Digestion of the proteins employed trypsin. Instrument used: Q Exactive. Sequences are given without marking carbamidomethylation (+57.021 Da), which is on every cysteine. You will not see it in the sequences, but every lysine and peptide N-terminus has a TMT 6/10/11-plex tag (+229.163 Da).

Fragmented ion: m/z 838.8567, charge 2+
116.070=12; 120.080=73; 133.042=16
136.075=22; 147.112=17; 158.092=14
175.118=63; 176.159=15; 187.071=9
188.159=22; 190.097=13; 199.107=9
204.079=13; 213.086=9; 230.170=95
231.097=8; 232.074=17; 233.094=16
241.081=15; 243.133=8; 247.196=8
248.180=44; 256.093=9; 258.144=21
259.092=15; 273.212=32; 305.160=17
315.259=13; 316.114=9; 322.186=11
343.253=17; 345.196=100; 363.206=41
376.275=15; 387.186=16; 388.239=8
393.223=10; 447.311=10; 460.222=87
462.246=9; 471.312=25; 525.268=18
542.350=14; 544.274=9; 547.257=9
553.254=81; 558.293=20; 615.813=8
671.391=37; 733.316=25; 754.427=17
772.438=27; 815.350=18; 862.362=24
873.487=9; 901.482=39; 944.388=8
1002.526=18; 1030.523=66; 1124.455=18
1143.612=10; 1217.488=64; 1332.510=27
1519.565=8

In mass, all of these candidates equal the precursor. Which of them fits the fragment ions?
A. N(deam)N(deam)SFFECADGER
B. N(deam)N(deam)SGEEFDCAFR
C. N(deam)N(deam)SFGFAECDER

Option B. Matched b and y ions by option: 6 for A, 14 for B and 6 for C.

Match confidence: very strong
Interpreted peaks:
175.118 → y1 +R
322.186 → y2 +F
393.223 → y3 +A
553.254 → y4 +C
815.350 → y6 +FD
944.388 → y7 +E
1217.488 → y10 +SGE
1332.510 → y11 +N(deam)
345.196 → b1 +N(deam)
460.222 → b2 +N(deam)
547.257 → b3 +S
733.316 → b5 +GE
862.362 → b6 +E
1124.455 → b8 +FD
158.092 → y1-NH3
305.160 → y2-NH3
187.071 → internal GE
204.079 → internal CA-CO
231.097 → internal EE-CO
232.074 → internal CA
241.081 → internal EE-H2O
259.092 → internal EE
316.114 → internal GEE
120.080 → imm(F)
133.042 → imm(C(cam))
230.170 → tag ion